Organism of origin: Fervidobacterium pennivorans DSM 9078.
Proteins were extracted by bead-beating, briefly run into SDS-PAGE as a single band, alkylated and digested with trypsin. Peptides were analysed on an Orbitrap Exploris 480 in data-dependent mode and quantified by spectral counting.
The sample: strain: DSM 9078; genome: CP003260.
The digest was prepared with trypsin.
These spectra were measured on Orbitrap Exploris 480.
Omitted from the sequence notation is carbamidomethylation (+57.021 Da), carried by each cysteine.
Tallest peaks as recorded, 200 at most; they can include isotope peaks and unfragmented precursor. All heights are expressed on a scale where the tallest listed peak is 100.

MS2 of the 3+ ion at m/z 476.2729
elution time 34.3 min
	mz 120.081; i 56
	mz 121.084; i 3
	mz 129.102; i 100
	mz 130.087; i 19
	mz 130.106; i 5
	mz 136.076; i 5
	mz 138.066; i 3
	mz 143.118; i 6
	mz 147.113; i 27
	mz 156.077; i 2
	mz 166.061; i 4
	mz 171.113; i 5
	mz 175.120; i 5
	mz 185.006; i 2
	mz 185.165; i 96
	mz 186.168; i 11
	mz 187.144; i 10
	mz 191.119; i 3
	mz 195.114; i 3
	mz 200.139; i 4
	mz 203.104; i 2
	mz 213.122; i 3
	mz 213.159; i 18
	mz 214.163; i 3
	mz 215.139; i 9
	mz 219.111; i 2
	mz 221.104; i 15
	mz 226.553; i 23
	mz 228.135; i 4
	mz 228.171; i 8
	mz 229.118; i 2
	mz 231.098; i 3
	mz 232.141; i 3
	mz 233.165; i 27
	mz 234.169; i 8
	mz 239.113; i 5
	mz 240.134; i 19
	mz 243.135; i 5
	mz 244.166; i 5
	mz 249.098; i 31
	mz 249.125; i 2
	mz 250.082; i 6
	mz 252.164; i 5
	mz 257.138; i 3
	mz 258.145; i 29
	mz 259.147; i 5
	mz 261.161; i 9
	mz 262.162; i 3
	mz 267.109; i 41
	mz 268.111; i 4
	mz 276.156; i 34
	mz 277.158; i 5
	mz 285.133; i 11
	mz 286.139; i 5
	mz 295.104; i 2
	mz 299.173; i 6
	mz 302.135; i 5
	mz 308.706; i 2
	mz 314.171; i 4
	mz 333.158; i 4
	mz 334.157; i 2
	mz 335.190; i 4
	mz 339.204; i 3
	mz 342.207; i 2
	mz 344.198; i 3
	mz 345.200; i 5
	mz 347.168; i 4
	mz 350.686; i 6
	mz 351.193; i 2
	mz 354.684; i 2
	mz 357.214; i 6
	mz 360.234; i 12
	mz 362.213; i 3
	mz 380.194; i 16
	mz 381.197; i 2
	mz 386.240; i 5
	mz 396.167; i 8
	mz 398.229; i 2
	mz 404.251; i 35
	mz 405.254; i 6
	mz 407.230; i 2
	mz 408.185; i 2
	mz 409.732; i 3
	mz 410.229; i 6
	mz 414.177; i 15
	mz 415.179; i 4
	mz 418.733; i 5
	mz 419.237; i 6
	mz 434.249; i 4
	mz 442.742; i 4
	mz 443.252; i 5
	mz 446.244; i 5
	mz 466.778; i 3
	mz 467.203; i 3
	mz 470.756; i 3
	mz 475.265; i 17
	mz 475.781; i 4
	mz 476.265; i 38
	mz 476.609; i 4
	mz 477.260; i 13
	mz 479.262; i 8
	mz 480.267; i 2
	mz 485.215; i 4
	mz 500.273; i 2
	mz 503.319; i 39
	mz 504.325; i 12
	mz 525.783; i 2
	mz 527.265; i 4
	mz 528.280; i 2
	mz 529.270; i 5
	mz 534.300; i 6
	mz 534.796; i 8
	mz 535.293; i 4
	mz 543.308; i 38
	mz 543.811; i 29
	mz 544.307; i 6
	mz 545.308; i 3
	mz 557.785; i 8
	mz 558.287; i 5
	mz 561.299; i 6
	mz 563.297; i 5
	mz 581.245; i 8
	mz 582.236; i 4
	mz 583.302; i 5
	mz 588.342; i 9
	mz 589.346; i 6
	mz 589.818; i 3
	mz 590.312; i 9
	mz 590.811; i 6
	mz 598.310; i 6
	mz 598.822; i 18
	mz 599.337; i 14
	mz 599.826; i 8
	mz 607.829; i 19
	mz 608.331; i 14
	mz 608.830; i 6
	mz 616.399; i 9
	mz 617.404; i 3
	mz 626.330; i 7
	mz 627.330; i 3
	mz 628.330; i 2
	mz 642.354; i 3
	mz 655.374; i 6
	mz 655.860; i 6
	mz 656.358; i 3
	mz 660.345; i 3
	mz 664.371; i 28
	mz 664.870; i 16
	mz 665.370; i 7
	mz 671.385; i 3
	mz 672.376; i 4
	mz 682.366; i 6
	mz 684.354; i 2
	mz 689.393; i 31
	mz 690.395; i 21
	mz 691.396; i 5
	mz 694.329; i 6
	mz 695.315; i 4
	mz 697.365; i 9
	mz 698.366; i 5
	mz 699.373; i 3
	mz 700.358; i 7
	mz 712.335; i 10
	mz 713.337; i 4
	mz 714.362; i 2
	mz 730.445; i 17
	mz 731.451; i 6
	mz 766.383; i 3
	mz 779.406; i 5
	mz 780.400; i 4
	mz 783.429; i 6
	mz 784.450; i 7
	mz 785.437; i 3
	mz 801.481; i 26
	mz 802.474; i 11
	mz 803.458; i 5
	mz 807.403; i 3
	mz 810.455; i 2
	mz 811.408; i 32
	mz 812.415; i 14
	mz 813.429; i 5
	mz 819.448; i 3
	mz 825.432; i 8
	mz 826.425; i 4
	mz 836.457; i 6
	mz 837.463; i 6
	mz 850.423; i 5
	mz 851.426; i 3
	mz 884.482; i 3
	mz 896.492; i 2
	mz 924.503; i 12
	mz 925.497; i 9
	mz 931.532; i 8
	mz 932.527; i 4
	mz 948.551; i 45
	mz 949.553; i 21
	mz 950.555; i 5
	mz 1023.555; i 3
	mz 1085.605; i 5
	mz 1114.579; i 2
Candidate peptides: {"VIEHFANIVKEK": 0.99}
Modified residues: none; Chemical formula: C66H107N17O18; Calculated monoisotopic mass: 1425.7980 Da; Mass error: -0.8 ppm; Explained intensity: 64%; Backbone bonds with an ion: 11 of 11; Organism: Fervidobacterium pennivorans; Residues the ladder does not order: none
Fragment ions: y1-H2O at 129.102, a2 at 185.165, imm F at 120.081, y8 at 948.551, int. EH at 267.109, y4 at 503.319, y9++ at 543.308, y3 at 404.251, y2 at 276.156, b7 at 811.408, int. EH-H2O at 249.098, y2-H2O at 258.145, y9++ 13C at 543.811, y11++ at 664.371, y1 at 147.113, y7 at 801.481, y8 13C at 949.553, y10++ at 607.829, y1-NH3 at 130.087, b4++ at 240.134, y10-H2O++ at 598.822, b2 at 213.159, y6 at 730.445, y11++ 13C at 664.870, int. IEH at 380.194, int. EHF at 414.177, y10++ 13C at 608.331, b7 13C at 812.415, y4 13C at 504.325, a2 13C at 186.168, int. HF at 285.133, int. IE-CO at 215.139, y5 at 616.399, b6 at 697.365, y8-NH3 at 931.532, int. VK at 228.171, y9-NH3++ at 534.796, b4 at 479.262, int. EHF-H2O at 396.167, y11++ 13C2 at 665.370, y7-NH3 at 784.450, b5 at 626.330, y6-NH3++ at 357.214, y9++ 13C2 at 544.307, y6 13C at 731.451, y11-NH3++ at 655.860, y9-H2O++ at 534.300, y10++ 13C2 at 608.830, int. ANI at 299.173, y3 13C at 405.254, y3-H2O at 386.240, y8 13C2 at 950.555, b6 13C at 698.366, int. HF 13C at 286.139, int. EH-CO at 239.113, y2 13C at 277.158, y1-H2O 13C at 130.106, y9 at 1085.605, y2-H2O 13C at 259.147, y11+++ at 443.252, int. IE at 243.135, y4++ at 252.164, int. NI-CO at 200.139, int. EH 13C at 268.111, int. NI at 228.135, int. IEHF at 527.265, y9-NH3++ 13C at 535.293, y8-NH3 13C at 932.527, int. FAN at 333.158, int. EHF 13C at 415.179, int. EHFA at 485.215, imm F 13C at 121.084, b5 13C at 627.330, y5 13C at 617.404, y11-NH3++ 13C at 656.358, int. FA-CO at 191.119, int. HF-CO at 257.138, b6 13C2 at 699.373, b9 at 1023.555, b2 13C at 214.163, y5++ at 308.706, int. IEH 13C at 381.197, b4 13C at 480.267, b5 13C2 at 628.330, int. FA at 219.111